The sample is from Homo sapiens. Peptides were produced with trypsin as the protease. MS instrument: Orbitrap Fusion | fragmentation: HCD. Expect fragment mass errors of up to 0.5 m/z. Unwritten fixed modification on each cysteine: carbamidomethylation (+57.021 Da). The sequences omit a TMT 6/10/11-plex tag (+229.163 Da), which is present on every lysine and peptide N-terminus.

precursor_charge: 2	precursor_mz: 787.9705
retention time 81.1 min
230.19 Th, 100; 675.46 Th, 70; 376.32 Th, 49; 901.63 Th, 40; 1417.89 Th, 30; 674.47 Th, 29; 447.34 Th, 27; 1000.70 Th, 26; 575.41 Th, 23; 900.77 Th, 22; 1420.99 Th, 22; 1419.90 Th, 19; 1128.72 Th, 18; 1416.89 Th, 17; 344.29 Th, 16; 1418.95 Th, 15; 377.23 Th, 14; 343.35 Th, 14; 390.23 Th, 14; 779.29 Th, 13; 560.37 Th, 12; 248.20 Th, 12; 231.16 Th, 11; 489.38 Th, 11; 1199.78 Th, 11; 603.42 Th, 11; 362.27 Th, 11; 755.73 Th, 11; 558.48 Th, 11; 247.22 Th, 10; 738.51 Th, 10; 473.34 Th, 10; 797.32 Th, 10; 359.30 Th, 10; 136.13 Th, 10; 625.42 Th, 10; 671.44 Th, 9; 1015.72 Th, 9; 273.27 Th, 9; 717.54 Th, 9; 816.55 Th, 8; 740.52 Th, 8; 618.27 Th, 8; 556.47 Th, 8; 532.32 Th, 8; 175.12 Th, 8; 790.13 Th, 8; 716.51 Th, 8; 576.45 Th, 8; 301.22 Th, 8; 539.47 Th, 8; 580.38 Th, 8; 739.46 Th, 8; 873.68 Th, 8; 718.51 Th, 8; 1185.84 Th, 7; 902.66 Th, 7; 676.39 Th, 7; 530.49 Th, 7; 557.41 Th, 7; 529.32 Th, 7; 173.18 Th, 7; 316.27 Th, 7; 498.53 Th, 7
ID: CGLDLIVQAK (near certain)
Modified residues: only the fixed ones; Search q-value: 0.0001; Protein match: Probable ATP-dependent RNA helicase DDX20 (DDX20, Q9UHI6); Protein positions: 98-107; Taxon: Homo sapiens
Annotation: 359.30 (y1-17), 362.27 (a1), 376.32 (y1), 377.23 (y1 M+1), 390.23 (b1), 447.34 (b2 or y2), 532.32 (a3), 558.48 (y3-17), 560.37 (b3), 575.41 (y3), 576.45 (y3 M+1), 674.47 (y4), 675.46 (b4), 676.39 (b4 M+1), 779.29 (parent-18^2), 873.68 (a6), 900.77 (y6), 901.63 (b6), 902.66 (b6 M+1), 1000.70 (b7), 1015.72 (y7), 1128.72 (b8 or y8), 1185.84 (y9), 1199.78 (b9)